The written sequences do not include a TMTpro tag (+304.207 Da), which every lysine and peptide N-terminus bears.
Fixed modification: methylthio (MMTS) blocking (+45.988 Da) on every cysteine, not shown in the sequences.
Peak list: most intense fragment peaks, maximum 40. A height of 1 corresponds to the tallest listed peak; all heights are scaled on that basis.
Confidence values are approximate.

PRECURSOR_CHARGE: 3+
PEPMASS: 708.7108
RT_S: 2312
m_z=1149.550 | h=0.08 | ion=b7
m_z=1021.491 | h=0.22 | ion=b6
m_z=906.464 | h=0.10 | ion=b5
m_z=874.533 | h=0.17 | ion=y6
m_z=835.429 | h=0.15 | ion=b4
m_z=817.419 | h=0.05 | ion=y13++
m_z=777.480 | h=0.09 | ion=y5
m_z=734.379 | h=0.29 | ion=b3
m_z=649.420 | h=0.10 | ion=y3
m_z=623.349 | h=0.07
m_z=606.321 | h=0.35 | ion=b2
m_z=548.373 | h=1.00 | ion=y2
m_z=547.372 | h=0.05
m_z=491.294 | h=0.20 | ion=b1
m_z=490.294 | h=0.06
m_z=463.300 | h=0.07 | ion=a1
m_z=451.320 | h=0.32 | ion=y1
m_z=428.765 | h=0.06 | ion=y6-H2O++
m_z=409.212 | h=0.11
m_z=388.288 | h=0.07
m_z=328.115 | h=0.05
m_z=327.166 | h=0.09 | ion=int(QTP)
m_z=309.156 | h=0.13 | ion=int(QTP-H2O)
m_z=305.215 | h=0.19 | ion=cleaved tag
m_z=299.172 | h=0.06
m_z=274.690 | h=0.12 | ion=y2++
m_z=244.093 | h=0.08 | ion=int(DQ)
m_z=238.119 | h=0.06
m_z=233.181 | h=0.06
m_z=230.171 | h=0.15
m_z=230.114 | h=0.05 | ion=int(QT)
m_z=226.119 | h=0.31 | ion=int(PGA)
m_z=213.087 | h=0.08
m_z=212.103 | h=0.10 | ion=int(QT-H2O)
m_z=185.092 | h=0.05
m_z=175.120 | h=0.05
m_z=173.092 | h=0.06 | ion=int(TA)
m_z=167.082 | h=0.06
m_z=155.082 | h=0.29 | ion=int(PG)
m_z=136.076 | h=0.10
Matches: {"WDQTADQTPGATPK": "very high, 99%"}
Modifications: only the fixed ones | Calculated monoisotopic mass: 2123.1144 Da | Mass error: -1.8 ppm | Bond coverage: 12 of 13 | From protein: Splicing factor 3B subunit 1 (SF3B1, O75533) | Protein positions: 200-213 | Taxon: Homo sapiens | Measured neutral mass: 2123.111 Da | Residues the ladder does not order: G10-A11

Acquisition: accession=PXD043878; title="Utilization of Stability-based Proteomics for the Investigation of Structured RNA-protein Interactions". Sample from Homo sapiens. Sample details: strain: LNCaP; material: nuclear lysate. Peptides were produced with trypsin as the protease. Instrument: Orbitrap Exploris 480 (fragmentation by HCD).